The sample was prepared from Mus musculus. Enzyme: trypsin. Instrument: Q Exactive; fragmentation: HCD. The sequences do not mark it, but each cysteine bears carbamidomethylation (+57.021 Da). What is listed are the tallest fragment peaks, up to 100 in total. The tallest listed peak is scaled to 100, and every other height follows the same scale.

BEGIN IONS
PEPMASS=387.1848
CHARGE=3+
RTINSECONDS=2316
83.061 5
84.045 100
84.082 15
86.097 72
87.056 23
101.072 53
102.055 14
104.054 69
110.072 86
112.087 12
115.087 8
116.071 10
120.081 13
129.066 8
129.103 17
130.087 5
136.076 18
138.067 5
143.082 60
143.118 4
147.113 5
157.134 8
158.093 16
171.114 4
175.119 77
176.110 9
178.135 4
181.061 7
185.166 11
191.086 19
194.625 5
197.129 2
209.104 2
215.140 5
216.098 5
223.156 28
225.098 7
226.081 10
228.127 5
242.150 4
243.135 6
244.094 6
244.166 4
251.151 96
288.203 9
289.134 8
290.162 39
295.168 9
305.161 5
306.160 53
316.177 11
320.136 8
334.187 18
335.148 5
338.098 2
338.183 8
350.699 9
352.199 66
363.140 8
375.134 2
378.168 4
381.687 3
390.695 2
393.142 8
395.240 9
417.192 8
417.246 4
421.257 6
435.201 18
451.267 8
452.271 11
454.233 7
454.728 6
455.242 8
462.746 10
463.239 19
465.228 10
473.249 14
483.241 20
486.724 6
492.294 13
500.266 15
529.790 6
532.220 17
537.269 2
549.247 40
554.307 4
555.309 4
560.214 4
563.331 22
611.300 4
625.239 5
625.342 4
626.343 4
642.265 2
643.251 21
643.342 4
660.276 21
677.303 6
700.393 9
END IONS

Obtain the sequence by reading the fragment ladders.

The neutral mass of the precursor (m/z 387.1848, 3+) is 1158.533 Da.

Stepping through the y ions from the C-terminus, beginning from water plus a proton (19.018):
y1 175.119: +156.101 = R
y2 306.160: +131.041 = M
y3 435.201: +129.041 = E
y4 549.247: +114.046 = N
y5 677.303: +128.056 = Q
From the final y ion to the whole peptide (MH+): 482.24 = a stretch that the mass alone does not identify

b series | from N-terminus | start H+ (1.007):
b2 251.151: +250.144 = maybe H + L/I; order not shown
b3 352.199: +101.048 = T
b4 483.241: +131.042 = M
b5 611.300: +128.059 = Q

Result: {250.144}TMQNEMR, incomplete where a mass is shown.

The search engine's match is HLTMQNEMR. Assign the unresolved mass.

- HL: calculated 250.143, observed 250.144
The peptide's calculated mass is 1158.527 Da.

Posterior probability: 0.99
Marked peaks:
- imm. E-H2O, 84.045
- b2, 251.151
- imm. H, 110.072
- y1, 175.119
- imm. L/I, 86.097
- imm. M, 104.054
- b3, 352.199
- imm. Q, 101.072
- y2, 306.160
- y4, 549.247
- a2, 223.156
- imm. N, 87.056
- y5-NH3, 660.276
- b4, 483.241
- b3-H2O, 334.187
- y3, 435.201
- y4-NH3, 532.220
- y1-NH3, 158.093
- imm. E, 102.055
- imm. R-NH3, 112.087
- b4-H2O, 465.228
- int(NE-H2O), 226.081
- y2-NH3, 289.134
- y3-H2O, 417.192
- a4, 455.242
- int(NE), 244.094
- y5, 677.303
- int(NE-CO), 216.098
- int(LT), 215.140
- b5, 611.300
- int(LT-H2O), 197.129
- int(NEM), 375.134